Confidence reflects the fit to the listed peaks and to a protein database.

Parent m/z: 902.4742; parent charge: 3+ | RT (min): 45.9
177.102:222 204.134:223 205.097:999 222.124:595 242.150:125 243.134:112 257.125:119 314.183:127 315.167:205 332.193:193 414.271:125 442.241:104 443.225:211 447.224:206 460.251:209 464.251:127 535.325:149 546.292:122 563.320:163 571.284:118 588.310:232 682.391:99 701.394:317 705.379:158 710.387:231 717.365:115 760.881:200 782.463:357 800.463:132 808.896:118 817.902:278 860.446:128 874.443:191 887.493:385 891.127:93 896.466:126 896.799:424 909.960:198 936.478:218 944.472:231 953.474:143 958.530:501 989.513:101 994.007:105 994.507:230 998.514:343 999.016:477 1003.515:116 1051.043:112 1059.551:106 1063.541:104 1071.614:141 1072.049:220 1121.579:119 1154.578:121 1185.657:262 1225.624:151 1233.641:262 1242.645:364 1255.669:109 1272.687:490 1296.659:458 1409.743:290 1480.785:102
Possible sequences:
  KALEVFPEFAAAHSNLASVLQQQGK with a sodium ion in place of a proton (+21.982 Da); the site is not settled (strong, 90%)
Protein's organism: Homo sapiens | Precursor neutral mass: 2704.401 Da
Peak annotations: {"y9": 958.530, "y12": 1272.687, "y19^2+i": 999.016, "b12": 1296.659, "p-17^3": 896.799, "y8": 887.493, "b23-18^2": 1242.645, "y19^2": 998.514, "y6": 701.394, "y13": 1409.743, "b15^2": 817.902, "y11": 1185.657, "y5": 588.310, "b18-18^2": 944.472, "b6": 710.387, "b19-17^2": 994.507, "y2": 204.134, "y20^2": 1072.049, "b8": 936.478, "y4-17": 443.225, "y4": 460.251, "b4-17": 447.224, "y3-17": 315.167, "b14^2": 760.881, "b17^2": 909.960, "y3": 332.193, "b16^2": 874.443, "b5": 563.320, "y13^2": 705.379, "b11": 1225.624, "a5": 535.325, "b18^2": 953.474, "y10": 1071.614, "y7": 800.463, "b4": 464.251, "y3-18": 314.183, "p-18^3": 896.466, "internal LQ": 242.150, "b5-17": 546.292, "b10": 1154.578, "y21^2": 1121.579, "internal QQ": 257.125, "b15-18^2": 808.896, "y5-17": 571.284, "b13^2": 717.365, "b20-17^2": 1051.043, "y12-17": 1255.669, "b20^2": 1059.551, "b19-18^2": 994.007, "y20-17^2": 1063.541, "y4-18": 442.241, "y14": 1480.785, "y19-18^2": 989.513, "a6": 682.391}

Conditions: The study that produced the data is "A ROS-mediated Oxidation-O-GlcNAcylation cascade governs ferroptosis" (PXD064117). The specimen is from Homo sapiens. Cleaved with trypsin. Fragmentation was carried out by HCD, with Orbitrap Fusion Lumos as the instrument.